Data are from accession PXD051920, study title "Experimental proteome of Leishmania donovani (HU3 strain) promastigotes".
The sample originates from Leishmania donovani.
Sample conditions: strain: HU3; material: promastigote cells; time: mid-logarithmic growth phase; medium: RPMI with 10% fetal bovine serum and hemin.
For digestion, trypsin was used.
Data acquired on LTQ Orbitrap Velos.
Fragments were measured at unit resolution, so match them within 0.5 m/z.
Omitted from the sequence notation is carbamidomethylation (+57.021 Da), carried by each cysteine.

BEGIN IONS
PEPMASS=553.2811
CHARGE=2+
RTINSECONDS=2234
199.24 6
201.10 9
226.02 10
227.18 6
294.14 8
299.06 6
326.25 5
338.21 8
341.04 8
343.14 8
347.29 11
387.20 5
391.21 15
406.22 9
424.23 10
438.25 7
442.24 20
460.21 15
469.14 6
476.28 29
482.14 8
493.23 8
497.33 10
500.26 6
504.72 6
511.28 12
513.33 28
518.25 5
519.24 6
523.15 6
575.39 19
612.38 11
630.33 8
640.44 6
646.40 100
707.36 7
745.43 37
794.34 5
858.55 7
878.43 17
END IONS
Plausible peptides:
1. SDGTVAVEATR | very strong
Chemical formula: C44H76N14O19 | Mass error: +5.9 ppm | Intensity explained: 58% | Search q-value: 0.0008 | Observed mass: 1104.548 Da
Fragment matches: 343.14 (b4-H2O); 347.29 (y3); 424.23 (y8²⁺); 442.24 (b5-H2O); 460.21 (b5); 476.28 (y4); 513.33 (b6-H2O); 575.39 (y5); 612.38 (b7-H2O); 630.33 (b7); 646.40 (y6); 745.43 (y7)